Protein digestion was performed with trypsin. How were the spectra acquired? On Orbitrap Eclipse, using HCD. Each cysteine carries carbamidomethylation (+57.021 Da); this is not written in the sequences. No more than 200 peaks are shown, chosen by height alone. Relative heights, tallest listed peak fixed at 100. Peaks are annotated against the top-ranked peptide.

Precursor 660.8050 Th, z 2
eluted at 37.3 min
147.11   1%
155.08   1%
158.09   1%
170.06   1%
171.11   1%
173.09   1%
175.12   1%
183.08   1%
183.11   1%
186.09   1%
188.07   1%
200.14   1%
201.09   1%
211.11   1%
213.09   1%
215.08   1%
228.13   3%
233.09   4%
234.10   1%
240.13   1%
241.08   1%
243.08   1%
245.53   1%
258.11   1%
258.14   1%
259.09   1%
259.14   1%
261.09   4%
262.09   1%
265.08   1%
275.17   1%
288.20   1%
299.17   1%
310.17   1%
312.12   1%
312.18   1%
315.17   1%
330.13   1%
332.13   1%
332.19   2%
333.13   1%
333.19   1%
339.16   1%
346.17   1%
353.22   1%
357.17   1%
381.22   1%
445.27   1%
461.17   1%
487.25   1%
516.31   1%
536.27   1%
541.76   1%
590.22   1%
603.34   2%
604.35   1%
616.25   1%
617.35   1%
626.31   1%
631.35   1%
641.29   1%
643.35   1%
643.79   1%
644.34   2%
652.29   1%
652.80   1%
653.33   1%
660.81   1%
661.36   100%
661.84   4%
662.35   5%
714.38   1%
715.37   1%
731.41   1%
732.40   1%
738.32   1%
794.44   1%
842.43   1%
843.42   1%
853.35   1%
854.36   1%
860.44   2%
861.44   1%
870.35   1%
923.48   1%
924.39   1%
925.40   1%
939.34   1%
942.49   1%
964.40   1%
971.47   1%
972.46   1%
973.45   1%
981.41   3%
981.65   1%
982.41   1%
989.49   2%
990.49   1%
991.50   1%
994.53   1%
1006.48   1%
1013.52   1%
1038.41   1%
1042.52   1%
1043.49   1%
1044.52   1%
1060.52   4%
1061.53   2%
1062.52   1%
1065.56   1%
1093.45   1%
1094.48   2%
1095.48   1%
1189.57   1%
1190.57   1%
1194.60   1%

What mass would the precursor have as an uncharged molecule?
Take the m/z, subtract 1.00728, multiply what remains by 2, and you get 1319.595 Da.

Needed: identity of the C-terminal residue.
Lysine (K).

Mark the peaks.
y1 +K 147.11
y2 +Q 275.17
y3 +G 332.19
y4 +L 445.27
y5 +A 516.31
y6 +S 603.34
y7 +Q 731.41
y8 +E 860.44
y9 +E 989.49
y10 +A 1060.52
y11 +E 1189.57
b2 +ME 261.09
b3 +A 332.13
b4 +E 461.17
b5 +E 590.22
y2-NH3 258.14
y3-NH3 315.17
y7-NH3 714.38
y8-H2O 842.43
y8-NH3 843.42
y9-H2O 971.47
y10-H2O 1042.52
y10-NH3 1043.49
b2-H2O 243.08
a2 233.09
precursor-NH3++ 652.29
internal GQ-CO 158.09
internal LG 171.11
internal EA-CO 173.09
internal EA-H2O 183.08
internal GQ 186.09
internal EA 201.09
internal EE-H2O 241.08
internal EQ 258.11
internal EE 259.09
internal LGQ 299.17
internal EAE-H2O 312.12
internal EAE 330.13
a2 isotope 234.10
b2 isotope 262.09
b3 isotope 333.13
y3 isotope 333.19
y6 isotope 604.35
precursor-NH3++ isotope 652.80
y8 isotope 861.44
y9-H2O isotope 972.46
y9 isotope 990.49
y9 2nd isotope 991.50
y10 isotope 1061.53
y11 isotope 1190.57

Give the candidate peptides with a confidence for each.
1. MEAEEQSALGQK	high
Further peaks fit a co-eluting peptide: LNLGADSDSSSQK/2 at m/z 661.31, with b2 228.13, y5 536.27, y7 738.32, y8 853.35, y9 924.39, y10 981.41